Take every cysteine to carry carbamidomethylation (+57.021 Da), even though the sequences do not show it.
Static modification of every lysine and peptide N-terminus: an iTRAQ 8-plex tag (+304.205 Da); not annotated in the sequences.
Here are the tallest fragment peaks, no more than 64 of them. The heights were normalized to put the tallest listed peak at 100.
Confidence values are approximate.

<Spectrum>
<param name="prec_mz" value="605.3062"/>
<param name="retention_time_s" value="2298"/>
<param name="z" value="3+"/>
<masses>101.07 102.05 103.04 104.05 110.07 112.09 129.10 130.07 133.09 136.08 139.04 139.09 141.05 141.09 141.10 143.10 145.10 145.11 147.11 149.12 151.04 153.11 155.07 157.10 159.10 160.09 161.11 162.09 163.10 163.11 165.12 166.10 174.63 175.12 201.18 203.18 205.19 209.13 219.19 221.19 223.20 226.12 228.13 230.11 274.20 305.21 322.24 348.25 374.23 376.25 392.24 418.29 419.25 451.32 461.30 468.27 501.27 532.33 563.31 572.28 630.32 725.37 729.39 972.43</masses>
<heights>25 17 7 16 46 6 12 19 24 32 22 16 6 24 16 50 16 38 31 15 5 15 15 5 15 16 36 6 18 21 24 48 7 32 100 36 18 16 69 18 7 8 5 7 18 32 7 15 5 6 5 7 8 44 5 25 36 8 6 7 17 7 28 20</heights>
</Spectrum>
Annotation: y4+ = 501.27 | Y immonium = 136.08 | y1+ = 175.12 | y6+ = 729.39 | b1+ = 468.27 | Q immonium = 101.07 | b6+ = 972.43 | E immonium = 102.05 | y5+ = 630.32 | M immonium = 104.05 | R-NH3 immonium = 112.09
Top hit: YMGDSNIVEPTQR, probability 0.99
Modified residues: only the fixed ones
Formula: C70[13C]7H124N21[15N]O26S
Precursor error: -0.8 ppm
Measured neutral mass: 1812.897 Da

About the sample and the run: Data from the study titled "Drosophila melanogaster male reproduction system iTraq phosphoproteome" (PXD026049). Organism: Drosophila melanogaster. Sample conditions: material: male reproductive system (testis, accessory gland, ejaculatory duct, ejaculatory bulb); extract: TiO2 phosphopeptide enrichment; mixed conditions: Wolbachia wMel-infected and uninfected males, 3 replicates each. The digestion used trypsin. The spectra come from Q Exactive HF, and fragmentation was by HCD.